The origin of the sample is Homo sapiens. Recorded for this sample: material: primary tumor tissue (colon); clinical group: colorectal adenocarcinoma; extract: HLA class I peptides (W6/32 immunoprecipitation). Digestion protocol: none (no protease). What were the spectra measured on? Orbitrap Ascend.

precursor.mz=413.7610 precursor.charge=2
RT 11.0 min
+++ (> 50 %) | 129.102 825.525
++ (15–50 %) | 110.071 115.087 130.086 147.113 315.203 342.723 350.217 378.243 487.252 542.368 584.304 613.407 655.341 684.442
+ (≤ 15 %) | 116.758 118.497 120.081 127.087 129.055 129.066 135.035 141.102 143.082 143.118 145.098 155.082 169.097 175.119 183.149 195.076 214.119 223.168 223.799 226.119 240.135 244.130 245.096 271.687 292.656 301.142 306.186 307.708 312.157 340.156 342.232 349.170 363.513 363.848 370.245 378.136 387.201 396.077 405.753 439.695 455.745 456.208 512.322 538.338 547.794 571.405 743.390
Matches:
- AAAAKVPAK (secure, 99%)
Modified residues: none
Elemental formula: C37H67N11O10
Precursor error: +0.3 ppm
Explained intensity: 38%
Backbone bonds with an ion: 6 of 8
Protein: Large ribosomal subunit protein eL14 (RPL14, P50914)
Taxon: Homo sapiens
Observed mass: 825.507 Da
Residues whose order the peaks leave open: K5-V6, P7-A8
Identified fragments:
a2 115.087
y1-H2O 129.102
y1-NH3 130.086
b2 143.082
y1 147.113
b3 214.119
y5 2+ 271.687
y3 315.203
y7 2+ 342.723
int. AAKV 370.245
y8 2+ 378.243
b6 512.322
y5 542.368
y6 613.407
y7 684.442